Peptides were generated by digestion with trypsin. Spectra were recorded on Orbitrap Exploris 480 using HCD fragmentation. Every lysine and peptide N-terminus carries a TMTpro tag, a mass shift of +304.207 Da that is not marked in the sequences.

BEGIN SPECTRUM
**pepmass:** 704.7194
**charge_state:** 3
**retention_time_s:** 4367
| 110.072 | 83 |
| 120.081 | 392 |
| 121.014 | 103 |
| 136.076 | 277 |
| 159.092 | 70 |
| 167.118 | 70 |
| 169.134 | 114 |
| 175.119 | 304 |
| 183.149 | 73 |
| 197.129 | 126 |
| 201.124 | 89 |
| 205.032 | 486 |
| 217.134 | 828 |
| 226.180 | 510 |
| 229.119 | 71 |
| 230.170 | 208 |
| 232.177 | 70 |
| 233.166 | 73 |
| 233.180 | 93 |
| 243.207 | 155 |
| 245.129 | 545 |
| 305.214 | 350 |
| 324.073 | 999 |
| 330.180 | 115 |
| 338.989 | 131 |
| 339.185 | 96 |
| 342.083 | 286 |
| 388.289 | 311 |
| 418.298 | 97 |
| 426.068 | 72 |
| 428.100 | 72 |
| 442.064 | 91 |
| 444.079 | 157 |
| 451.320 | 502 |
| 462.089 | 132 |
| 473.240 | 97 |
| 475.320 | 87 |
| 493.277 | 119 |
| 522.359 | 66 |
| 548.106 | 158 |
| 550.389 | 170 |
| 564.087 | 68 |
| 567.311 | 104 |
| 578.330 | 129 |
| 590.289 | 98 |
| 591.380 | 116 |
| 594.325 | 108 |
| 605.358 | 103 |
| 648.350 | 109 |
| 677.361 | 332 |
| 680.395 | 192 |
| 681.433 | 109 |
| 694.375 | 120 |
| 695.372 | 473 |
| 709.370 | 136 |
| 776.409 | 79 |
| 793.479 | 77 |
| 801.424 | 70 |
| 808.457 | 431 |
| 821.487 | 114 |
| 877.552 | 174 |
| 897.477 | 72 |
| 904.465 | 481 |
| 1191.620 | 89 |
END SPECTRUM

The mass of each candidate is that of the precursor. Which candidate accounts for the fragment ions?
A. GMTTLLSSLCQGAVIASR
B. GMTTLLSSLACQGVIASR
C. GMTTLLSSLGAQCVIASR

Candidate C.

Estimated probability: 99%
Fragment ions:
y1	175.12
y6	648.35
y7	776.41
y9	904.47
y12	1191.62
b2	493.28
b3	594.33
b4	695.37
b5	808.46
b4-H2O	677.36
tag ion	305.21